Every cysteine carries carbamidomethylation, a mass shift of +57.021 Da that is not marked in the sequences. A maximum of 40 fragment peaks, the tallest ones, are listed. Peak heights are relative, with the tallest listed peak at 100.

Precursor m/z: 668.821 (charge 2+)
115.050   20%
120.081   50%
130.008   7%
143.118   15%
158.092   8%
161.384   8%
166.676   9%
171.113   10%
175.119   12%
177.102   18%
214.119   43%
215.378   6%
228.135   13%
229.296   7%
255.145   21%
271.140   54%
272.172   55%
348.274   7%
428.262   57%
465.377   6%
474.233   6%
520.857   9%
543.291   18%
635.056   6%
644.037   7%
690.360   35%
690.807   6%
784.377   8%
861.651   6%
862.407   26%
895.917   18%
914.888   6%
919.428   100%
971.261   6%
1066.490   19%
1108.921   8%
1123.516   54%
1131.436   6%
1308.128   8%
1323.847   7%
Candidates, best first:
- [Carbamyl]-AVGFGGDFDGVPR - near certain
Modified residues: carbamylation on the N-terminus; Theoretical neutral mass: 1335.6208 Da; Explained intensity: 73%; Residues whose order the peaks leave open: G6-D7, G10-V11
Marked peaks: 175.12 (y1), 272.17 (y2), 428.26 (y4), 543.29 (y5), 690.36 (y6), 862.41 (y8), 919.43 (y9), 1066.49 (y10), 1123.52 (y11), 115.05 (b1), 214.12 (b2), 271.14 (b3), 158.09 (y1-17), 255.15 (y2-17), 120.08 (Imm-F)

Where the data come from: The sample is from Homo sapiens. Conditions of this sample: clinical group: histologically normal; time: adult; material: kidney; extract: basic reversed-phase peptide fractionation; method: basic reversed-phase fractionation, LTQ Orbitrap Velos; fraction: 06. Enzyme: trypsin. Fragmentation: HCD.